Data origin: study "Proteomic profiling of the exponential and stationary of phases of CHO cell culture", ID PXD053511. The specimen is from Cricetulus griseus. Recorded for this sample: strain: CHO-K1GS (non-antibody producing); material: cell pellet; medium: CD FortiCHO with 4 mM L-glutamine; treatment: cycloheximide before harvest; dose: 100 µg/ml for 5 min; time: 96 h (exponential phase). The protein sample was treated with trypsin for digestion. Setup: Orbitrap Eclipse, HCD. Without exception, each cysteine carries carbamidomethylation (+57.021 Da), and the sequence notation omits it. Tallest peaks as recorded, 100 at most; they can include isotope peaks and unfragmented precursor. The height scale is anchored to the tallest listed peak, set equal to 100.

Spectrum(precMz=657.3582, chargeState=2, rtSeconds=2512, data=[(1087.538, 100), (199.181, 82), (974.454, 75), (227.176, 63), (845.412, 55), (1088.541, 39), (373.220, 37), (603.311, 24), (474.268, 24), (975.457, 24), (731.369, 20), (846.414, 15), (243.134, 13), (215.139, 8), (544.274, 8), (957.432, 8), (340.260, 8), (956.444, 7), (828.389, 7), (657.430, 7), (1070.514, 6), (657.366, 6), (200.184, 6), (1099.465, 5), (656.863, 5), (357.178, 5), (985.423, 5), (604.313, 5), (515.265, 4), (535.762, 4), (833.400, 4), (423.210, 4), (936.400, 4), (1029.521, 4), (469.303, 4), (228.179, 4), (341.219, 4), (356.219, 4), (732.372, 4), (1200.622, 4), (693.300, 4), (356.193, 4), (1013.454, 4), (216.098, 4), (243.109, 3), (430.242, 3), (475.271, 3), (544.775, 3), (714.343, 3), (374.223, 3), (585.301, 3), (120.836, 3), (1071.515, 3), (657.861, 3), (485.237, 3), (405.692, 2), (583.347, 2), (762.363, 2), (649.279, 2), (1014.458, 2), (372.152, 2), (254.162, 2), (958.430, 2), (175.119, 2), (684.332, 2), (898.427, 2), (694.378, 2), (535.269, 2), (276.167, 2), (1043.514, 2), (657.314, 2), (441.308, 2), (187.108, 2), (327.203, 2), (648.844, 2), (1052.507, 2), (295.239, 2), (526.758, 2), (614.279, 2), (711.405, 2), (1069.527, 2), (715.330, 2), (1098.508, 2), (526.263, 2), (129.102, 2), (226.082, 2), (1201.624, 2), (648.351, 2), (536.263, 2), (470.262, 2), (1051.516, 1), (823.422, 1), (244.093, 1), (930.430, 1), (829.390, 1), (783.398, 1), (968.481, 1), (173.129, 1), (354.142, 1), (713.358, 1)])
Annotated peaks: 276.167 y2, 373.220 y3, 474.268 y4, 603.311 y5, 731.369 y6, 845.412 y7, 423.210 y7(2+), 974.454 y8, 1087.538 y9, 544.274 y9(2+), 1200.622 y10, 227.176 b2, 340.260 b3, 469.303 b4, 583.347 b5, 711.405 b6, 356.193 y3-17, 585.301 y5-18, 713.358 y6-18, 714.343 y6-17, 828.389 y7-17, 956.444 y8-18, 957.432 y8-17, 1069.527 y9-18, 1070.514 y9-17, 535.269 y9-18(2+), 535.762 y9-17(2+), 694.378 b6-17, 823.422 b7-17, 199.181 a2, 441.308 a4, 648.351 precursor-18(2+), 648.844 precursor-17(2+), 215.139 internal-IE-28, 216.098 internal-EN-28, 226.082 internal-EN-18, 243.109 internal-NQ, 243.134 internal-IE, 244.093 internal-EN, 254.162 internal-PR, 354.142 internal-ENQ-18, 356.219 internal-IIE, 357.178 internal-IEN, 372.152 internal-ENQ, 470.262 internal-IIEN, 485.237 internal-IENQ, 200.184 a2 iso1, 228.179 b2 iso1, 374.223 y3 iso1, 475.271 y4 iso1, 536.263 y9-17(2+) iso1, 544.775 y9(2+) iso1, 604.313 y5 iso1, 732.372 y6 iso1, 829.390 y7-17 iso1, 846.414 y7 iso1, 958.430 y8-17 iso1, 975.457 y8 iso1, 1071.515 y9-17 iso1, 1088.541 y9 iso1, 1201.624 y10 iso1
Proposed sequence: LIIENQETPRT
P(correct): 0.99
Modifications: none; Formula: C56H96N16O20; Calculated mass: 1312.6987 Da; Precursor mass error: +2.4 ppm; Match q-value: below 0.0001
Probable second peptide in the scan: VGEPVALSEEER (2+, m/z 657.83): 175.119 y1, 649.279 y5, 762.363 y6, 833.400 y7, 1029.521 y9